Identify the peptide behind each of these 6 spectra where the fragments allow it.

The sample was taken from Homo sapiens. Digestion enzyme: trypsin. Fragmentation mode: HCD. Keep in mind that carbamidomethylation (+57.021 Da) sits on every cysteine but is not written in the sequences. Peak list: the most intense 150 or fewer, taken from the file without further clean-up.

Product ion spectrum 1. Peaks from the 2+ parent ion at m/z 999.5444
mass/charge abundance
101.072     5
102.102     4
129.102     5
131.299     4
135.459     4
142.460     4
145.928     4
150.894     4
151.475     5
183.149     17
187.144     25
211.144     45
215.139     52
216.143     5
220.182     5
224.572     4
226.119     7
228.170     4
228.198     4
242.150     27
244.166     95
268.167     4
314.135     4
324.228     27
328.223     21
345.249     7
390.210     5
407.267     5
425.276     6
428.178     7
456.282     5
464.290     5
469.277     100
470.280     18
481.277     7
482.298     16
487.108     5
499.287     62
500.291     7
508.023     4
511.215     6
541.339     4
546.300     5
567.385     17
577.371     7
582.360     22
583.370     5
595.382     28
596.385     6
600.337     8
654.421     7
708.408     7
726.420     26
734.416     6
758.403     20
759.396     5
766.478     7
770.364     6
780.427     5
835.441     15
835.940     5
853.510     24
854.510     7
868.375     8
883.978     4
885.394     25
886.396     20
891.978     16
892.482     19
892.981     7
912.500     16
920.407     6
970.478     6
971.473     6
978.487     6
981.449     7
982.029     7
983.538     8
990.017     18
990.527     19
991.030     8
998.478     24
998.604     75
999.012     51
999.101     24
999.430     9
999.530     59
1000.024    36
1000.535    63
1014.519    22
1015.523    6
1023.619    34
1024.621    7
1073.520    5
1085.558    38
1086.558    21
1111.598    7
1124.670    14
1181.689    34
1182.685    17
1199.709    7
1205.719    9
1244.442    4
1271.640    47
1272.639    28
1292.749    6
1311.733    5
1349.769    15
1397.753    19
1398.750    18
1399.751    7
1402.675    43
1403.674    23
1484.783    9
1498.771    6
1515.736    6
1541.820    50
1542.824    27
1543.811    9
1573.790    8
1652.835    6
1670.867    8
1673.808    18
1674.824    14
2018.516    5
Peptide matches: {"TILQGSSEGTGLSALLPQPK isolated at M+1": "strong, 90%"}
Modified residues: none; Calculated mass: 1996.0841 Da; Backbone bonds with an ion: 13 of 19; Protein's organism: Homo sapiens
Explained peaks:
ion	m/z
imm. Q	101.07
y1-H2O	129.10
a2	187.14
b2	215.14
b2 isotope	216.14
y2	244.17
int LLP	324.23
b3	328.22
b4	456.28
y4	469.28
y4 isotope	470.28
y5	582.36
b6	600.34
y7	766.48
y17++	835.44
y17++ isotope	835.94
y8	853.51
y8 isotope	854.51
y18++	891.98
y18++ isotope	892.48
y18++ 2nd isotope	892.98
y10	1023.62
y10 isotope	1024.62
y11	1124.67
y12	1181.69
y12 isotope	1182.69
y14	1397.75
y14 isotope	1398.75
y14 2nd isotope	1399.75
y15	1484.78
y16	1541.82
y16 isotope	1542.82
y17-NH3	1652.84

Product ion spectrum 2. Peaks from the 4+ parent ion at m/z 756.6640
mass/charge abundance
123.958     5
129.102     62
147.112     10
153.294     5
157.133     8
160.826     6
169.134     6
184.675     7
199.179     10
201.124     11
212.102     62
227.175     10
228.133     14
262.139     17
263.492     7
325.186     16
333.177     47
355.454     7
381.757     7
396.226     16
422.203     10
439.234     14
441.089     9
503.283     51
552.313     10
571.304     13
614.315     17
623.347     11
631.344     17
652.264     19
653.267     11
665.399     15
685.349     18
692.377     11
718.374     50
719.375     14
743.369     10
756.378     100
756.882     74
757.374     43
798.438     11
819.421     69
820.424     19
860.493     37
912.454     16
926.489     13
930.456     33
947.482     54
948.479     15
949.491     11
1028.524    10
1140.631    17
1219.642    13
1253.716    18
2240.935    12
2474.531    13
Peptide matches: {"ALKEENIQTLLINPNIATVQTSQGLADK isolated at M+1": "strong, 85%"}
Modified residues: none; Calculated mass: 3021.6346 Da; Backbone bonds with an ion: 14 of 27; Protein's organism: Homo sapiens
Explained peaks:
ion	m/z
y1-H2O	129.10
y1	147.11
a2	157.13
int LL-CO	199.18
int TV	201.12
int NP	212.10
int LL	227.18
int NI	228.13
y2	262.14
int INP	325.19
y3	333.18
int PNIA	396.23
y5	503.28
b5	571.30
y6-NH3	614.32
y6	631.34
b6	685.35
y7	718.37
y7 isotope	719.38
b7	798.44
y8	819.42
y8 isotope	820.42
b8	926.49
y9-NH3	930.46
y9	947.48
y9 isotope	948.48
y9 2nd isotope	949.49
y10-H2O	1028.52
b10	1140.63
b11	1253.72

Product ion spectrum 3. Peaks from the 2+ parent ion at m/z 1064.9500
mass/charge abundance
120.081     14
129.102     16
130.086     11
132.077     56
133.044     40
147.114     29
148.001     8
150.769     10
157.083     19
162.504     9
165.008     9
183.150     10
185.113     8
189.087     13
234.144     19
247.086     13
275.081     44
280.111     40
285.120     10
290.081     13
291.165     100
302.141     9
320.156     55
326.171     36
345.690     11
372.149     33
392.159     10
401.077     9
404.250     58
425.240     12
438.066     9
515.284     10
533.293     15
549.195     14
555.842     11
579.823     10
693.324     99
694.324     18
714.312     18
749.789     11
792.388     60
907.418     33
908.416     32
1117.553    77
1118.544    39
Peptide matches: {"STNCFGDNDPIDVCEIGSK isolated at M+1": "moderate, 80%", "STNCFGDN(+0.98)DPIDVCEIGSK": "very weak, 5%"}
The 1 Da shift has two readings: isotope or deamidation.
Protein's organism: Homo sapiens
Explained peaks, assuming the first:
ion	m/z
imm. F	120.08
y1-H2O	129.10
y1-NH3	130.09
imm. C(cam)	133.04
y1	147.11
b2	189.09
y2	234.14
int NC-CO	247.09
int NC	275.08
b3-H2O	285.12
int CE	290.08
y3	291.17
int DPI	326.17
y4	404.25
int PIDV	425.24
y5-H2O	515.28
y5	533.29
y6	693.32
y6 isotope	694.32
int PIDVCE	714.31
y7	792.39
y8	907.42
y8 isotope	908.42
y10	1117.55

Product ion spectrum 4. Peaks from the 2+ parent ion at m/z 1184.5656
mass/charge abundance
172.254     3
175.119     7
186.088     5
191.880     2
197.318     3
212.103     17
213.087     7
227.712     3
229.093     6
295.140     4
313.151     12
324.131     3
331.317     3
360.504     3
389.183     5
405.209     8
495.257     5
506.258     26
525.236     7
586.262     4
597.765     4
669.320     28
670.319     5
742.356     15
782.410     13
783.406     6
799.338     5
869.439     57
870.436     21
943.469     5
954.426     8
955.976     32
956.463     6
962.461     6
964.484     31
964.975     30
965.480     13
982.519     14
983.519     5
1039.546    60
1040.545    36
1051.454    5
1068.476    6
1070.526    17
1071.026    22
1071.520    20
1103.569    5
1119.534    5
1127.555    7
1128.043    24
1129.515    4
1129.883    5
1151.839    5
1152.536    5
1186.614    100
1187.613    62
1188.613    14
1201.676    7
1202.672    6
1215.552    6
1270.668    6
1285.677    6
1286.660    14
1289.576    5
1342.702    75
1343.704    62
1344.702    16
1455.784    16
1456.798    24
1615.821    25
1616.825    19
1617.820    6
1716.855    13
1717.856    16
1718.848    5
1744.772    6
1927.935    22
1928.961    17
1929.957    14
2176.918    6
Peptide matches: {"(+43.01)-ANPDPNTCLGVFGLSLYTTER": "very strong, 99%"}
Modified residues: carbamylation on the N-terminus; Calculated mass: 2367.1165 Da; Backbone bonds with an ion: 17 of 20; Protein's organism: Homo sapiens
Explained peaks:
ion	m/z
y1	175.12
int NP	212.10
int PD	213.09
b2	229.09
int PNT-H2O	295.14
int PNT	313.15
y3	405.21
y4	506.26
int PNTCL	586.26
y5	669.32
y5 isotope	670.32
y6	782.41
y7	869.44
y7 isotope	870.44
y17-NH3++	955.98
y17++	964.48
y8	982.52
y8 isotope	983.52
y9	1039.55
y9 isotope	1040.55
y19++	1070.53
y19++ isotope	1071.03
y19++ 2nd isotope	1071.52
y20++	1127.56
y10	1186.61
y10 isotope	1187.61
y10 2nd isotope	1188.61
y11	1285.68
y12	1342.70
y12 isotope	1343.70
y12 2nd isotope	1344.70
y13	1455.78
y13 isotope	1456.80
y14	1615.82
y14 isotope	1616.83
y14 2nd isotope	1617.82
y15	1716.86
y15 isotope	1717.86
y15 2nd isotope	1718.85
y17	1927.94

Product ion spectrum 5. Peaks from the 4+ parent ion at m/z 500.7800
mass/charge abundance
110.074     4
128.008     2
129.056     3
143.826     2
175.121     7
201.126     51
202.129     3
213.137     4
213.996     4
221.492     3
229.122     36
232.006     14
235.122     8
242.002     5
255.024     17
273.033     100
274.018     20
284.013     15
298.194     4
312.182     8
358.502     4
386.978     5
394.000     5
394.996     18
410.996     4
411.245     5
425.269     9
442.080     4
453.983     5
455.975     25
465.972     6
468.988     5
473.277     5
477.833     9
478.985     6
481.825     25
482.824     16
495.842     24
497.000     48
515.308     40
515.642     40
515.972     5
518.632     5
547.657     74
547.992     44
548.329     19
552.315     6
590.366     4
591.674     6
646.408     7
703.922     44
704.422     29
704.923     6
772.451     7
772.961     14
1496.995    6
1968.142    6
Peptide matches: {"DLMPHDLARAALTGLLHR": "strong, 90%"}
Modified residues: none; Calculated mass: 1999.0785 Da; Backbone bonds with an ion: 9 of 17; Protein's organism: Homo sapiens
Explained peaks:
ion	m/z
imm. H	110.07
y1	175.12
a2	201.13
a2 isotope	202.13
y3++	213.14
b2	229.12
y5++	298.19
y2	312.18
y15++++	411.00
y15++++ isotope	411.25
y3	425.27
y14+++	515.31
y14+++ isotope	515.64
y14+++ 2nd isotope	515.97
y15+++	547.66
y15+++ isotope	547.99
y15+++ 2nd isotope	548.33
y12++	646.41
y13++	703.92
y13++ isotope	704.42
y13++ 2nd isotope	704.92
y14++	772.45

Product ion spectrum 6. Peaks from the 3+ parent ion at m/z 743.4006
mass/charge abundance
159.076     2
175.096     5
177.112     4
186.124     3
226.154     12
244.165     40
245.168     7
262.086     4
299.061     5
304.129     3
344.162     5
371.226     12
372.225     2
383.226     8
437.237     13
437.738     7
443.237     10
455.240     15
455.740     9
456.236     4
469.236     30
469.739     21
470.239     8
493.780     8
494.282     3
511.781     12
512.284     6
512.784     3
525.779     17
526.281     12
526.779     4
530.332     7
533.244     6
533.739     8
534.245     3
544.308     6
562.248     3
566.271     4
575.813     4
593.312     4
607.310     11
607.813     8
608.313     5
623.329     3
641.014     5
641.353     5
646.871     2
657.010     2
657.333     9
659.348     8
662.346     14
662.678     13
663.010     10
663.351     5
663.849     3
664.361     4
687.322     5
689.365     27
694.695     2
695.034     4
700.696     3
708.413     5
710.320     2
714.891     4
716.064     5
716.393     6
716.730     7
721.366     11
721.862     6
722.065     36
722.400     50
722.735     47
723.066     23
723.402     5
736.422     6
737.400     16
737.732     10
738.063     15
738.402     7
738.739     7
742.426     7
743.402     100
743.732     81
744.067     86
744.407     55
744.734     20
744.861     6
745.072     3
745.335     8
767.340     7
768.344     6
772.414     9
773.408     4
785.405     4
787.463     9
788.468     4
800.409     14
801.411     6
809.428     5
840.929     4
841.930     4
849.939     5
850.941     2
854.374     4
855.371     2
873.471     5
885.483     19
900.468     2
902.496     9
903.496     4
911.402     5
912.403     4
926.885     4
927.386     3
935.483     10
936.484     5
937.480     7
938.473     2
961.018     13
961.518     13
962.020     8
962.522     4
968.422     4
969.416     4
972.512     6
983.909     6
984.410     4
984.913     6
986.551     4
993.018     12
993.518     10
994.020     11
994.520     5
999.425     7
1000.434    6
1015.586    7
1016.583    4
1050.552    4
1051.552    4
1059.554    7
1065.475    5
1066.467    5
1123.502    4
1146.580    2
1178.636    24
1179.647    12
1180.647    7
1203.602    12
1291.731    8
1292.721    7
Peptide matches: {"RTGQPM(+15.99)IHIYLDKETGKPK": "very strong, 99%"}
Modified residues: oxidation on M6; Calculated mass: 2227.1783 Da; Backbone bonds with an ion: 12 of 18; Protein's organism: Homo sapiens
Explained peaks:
ion	m/z
y2-H2O	226.15
y2	244.17
y2 isotope	245.17
b6++	344.16
b4	443.24
b8++	469.24
b8++ isotope	469.74
b8++ 2nd isotope	470.24
b9++	525.78
b9++ isotope	526.28
b9++ 2nd isotope	526.78
y5	530.33
b10++	607.31
b10++ isotope	607.81
b10++ 2nd isotope	608.31
b6-CH4SO	623.33
b6	687.32
y12++	714.89
b12++	721.37
b12++ isotope	721.86
parent-CH4SO+++	722.07
parent-CH4SO+++ isotope	722.40
parent-CH4SO+++ 2nd isotope	722.74
parent-CH4SO+++ 3rd isotope	723.07
parent-H2O+++	737.40
parent-H2O+++ isotope	737.73
parent-H2O+++ 2nd isotope	738.06
parent-H2O+++ 3rd isotope	738.40
parent+++	743.40
parent+++ isotope	743.73
parent+++ 2nd isotope	744.07
parent+++ 3rd isotope	744.41
a7	772.41
b13++	785.41
y7	787.46
y7 isotope	788.47
b7	800.41
b7 isotope	801.41
b14-H2O++	840.93
b14++	849.94
b8-CH4SO	873.47
y8-NH3	885.48
b15++	900.47
y8	902.50
y8 isotope	903.50
b8	937.48
b9-CH4SO	986.55
b17++	993.02
b17++ isotope	993.52
b17++ 2nd isotope	994.02
b17++ 3rd isotope	994.52
y9	1015.59
y9 isotope	1016.58
b9	1050.55
b9 isotope	1051.55
y10	1178.64
y10 isotope	1179.65
y10 2nd isotope	1180.65
y11	1291.73